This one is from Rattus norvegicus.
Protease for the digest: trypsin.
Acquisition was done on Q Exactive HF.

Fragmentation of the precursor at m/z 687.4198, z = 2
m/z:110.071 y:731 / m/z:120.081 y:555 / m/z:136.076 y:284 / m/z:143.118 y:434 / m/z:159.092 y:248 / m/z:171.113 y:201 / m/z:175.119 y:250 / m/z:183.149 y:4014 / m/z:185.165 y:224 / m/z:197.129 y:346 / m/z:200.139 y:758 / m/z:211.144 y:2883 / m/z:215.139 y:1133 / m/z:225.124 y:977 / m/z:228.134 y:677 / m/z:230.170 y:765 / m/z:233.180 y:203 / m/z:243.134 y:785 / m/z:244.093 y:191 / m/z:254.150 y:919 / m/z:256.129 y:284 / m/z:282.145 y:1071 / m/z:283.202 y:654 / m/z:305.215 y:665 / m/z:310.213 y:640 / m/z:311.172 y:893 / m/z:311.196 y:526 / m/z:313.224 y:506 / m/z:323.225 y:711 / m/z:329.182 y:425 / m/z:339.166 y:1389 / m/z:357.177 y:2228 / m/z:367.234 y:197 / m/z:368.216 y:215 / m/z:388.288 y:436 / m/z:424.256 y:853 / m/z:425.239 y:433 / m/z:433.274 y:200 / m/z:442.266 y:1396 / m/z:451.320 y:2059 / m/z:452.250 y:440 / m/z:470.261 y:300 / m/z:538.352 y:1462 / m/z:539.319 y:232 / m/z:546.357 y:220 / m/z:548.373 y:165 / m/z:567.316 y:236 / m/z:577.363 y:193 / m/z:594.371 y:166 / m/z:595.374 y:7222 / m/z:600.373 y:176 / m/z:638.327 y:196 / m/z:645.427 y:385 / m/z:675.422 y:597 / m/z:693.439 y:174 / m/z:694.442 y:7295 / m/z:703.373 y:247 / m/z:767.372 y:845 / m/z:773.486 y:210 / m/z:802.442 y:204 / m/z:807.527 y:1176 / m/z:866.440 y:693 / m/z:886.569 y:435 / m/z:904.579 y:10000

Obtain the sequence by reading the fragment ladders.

For the precursor at m/z 687.4198 in charge state 2+, the neutral mass is 1372.825 Da.

y series | from C-terminus | start H2O + H+ (19.018):
y1 451.320: +432.302 = K(+304.21)
y2 538.352: +87.032 = S
y3 595.374: +57.022 = G
y4 694.442: +99.068 = V
y5 807.527: +113.085 = L/I
y6 904.579: +97.052 = P
Difference between MH+ and the last y ion: 469.25 = a stretch that the mass alone does not identify

Here is the b series, read from the N-terminus and starting from a proton (1.007):
b2 243.134: +242.127 = a gap that may be E + L/I (this step gives no order)
b? 357.177: +114.043 = a mass that would fit N, or G + G
b? 470.261: +113.084 = L/I
b? 567.316: +97.055 = P

Partial sequence: (242.127 Da)(114.043 Da)LPLVGSK(tmtpro). Leu and Ile weigh the same, so both are written L.

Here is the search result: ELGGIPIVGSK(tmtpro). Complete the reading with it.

EL accounts for the 242.127 gap (calc. 242.127).
GG accounts for the 114.043 gap (calc. 114.043).
Its calculated mass is 1372.825 Da, and the precursor gives 1372.825.

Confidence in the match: high
Ion assignments: int LG-CO 143.118, int LG 171.113, int IP-CO 183.149, int IP 211.144, a2 215.139, b2-H2O 225.124, int LGG 228.134, b2 243.134, b3-H2O 282.145, cleaved tag 305.215, int PIV 310.213, a4 329.182, b4-H2O 339.166, b4 357.177, int PIVG 367.234, a5 442.266, y1 451.320, b5-H2O 452.250, b5 470.261, y2 538.352, a6 539.319, b6 567.316, y3-H2O 577.363, y3 595.374, y4 694.442, y5 807.527, y6-H2O 886.569, y6 904.579